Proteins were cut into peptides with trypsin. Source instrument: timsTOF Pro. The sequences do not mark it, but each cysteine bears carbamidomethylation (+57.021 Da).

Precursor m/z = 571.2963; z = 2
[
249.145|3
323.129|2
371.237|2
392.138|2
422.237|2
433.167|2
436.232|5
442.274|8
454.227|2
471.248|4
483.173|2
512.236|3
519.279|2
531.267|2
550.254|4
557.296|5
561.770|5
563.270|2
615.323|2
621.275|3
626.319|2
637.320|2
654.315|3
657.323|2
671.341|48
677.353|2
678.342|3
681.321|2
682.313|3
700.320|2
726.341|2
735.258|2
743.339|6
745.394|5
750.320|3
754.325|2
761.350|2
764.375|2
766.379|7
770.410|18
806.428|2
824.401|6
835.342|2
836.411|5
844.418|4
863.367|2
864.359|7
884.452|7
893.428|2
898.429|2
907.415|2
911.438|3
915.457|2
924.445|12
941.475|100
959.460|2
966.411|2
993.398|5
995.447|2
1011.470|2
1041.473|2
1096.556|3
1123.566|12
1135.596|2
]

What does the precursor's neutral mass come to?
The m/z less the proton mass (1.00728), all multiplied by 2, is 1140.578 Da.

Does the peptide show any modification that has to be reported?
No modification to report.

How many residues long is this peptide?
11 residues long.

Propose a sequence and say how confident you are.
1. SIGNVNDAPVR (firm, 99%)

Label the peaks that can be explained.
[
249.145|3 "?"
323.129|2 "?"
371.237|2 "y(3)"
392.138|2 "?"
422.237|2 "?"
433.167|2 "?"
436.232|5 "?"
442.274|8 "y(4)"
454.227|2 "b(5)-NH3"
471.248|4 "b(5)"
483.173|2 "?"
512.236|3 "?"
519.279|2 "?"
531.267|2 "?"
550.254|4 "?"
557.296|5 "y(5)"
561.770|5 "?"
563.270|2 "?"
615.323|2 "?"
621.275|3 "?"
626.319|2 "?"
637.320|2 "?"
654.315|3 "y(6)-NH3"
657.323|2 "?"
671.341|48 "y(6)"
677.353|2 "?"
678.342|3 "?"
681.321|2 "?"
682.313|3 "b(7)-H2O"
700.320|2 "b(7)"
726.341|2 "?"
735.258|2 "?"
743.339|6 "?"
745.394|5 "?"
750.320|3 "?"
754.325|2 "b(8)-NH3"
761.350|2 "?"
764.375|2 "?"
766.379|7 "?"
770.410|18 "y(7)"
806.428|2 "?"
824.401|6 "?"
835.342|2 "?"
836.411|5 "?"
844.418|4 "?"
863.367|2 "?"
864.359|7 "?"
884.452|7 "y(8)"
893.428|2 "?"
898.429|2 "?"
907.415|2 "?"
911.438|3 "?"
915.457|2 "?"
924.445|12 "y(9)-NH3"
941.475|100 "y(9)"
959.460|2 "?"
966.411|2 "?"
993.398|5 "?"
995.447|2 "?"
1011.470|2 "?"
1041.473|2 "?"
1096.556|3 "?"
1123.566|12 "?"
1135.596|2 "?"
]

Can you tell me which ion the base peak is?
m/z 941.475 corresponds to y(9), i.e. the last 9 residues (GNVNDAPVR), charge 1+.

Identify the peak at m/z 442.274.
m/z 442.274 = y(4); the last 4 residues (APVR), charge 1+.